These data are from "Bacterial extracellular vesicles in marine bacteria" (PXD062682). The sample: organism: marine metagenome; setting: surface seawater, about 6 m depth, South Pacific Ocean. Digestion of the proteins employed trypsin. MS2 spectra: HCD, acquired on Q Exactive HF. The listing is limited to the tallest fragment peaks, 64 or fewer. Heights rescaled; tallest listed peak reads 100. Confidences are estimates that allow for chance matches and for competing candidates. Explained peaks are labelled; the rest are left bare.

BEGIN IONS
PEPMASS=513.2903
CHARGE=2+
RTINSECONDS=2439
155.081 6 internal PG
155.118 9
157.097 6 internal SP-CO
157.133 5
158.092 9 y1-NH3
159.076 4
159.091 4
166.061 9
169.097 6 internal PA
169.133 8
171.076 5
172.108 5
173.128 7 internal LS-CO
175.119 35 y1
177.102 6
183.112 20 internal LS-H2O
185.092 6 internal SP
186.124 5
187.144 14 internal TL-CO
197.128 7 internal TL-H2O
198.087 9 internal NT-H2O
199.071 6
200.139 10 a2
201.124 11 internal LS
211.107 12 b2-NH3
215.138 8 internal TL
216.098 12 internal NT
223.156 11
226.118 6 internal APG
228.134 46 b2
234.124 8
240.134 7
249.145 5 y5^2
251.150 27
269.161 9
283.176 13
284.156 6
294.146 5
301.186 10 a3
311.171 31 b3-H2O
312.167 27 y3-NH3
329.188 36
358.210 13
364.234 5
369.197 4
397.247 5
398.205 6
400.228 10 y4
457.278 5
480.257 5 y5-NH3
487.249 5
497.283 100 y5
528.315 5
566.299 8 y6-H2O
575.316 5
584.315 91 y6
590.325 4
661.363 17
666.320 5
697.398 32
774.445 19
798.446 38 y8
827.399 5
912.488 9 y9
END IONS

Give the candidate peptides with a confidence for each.
1) LNTLSPAPGR 99%

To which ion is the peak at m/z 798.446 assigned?
Identity of m/z 798.446: y8 - the last 8 residues (TLSPAPGR), charge 1+.

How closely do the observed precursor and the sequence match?
The expected m/z is 513.2905, making the error -0.5 ppm.

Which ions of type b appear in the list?
b2.

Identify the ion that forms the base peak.
The peak at m/z 497.283 comes from y5, that is, the last 5 residues (PAPGR), charge 1+.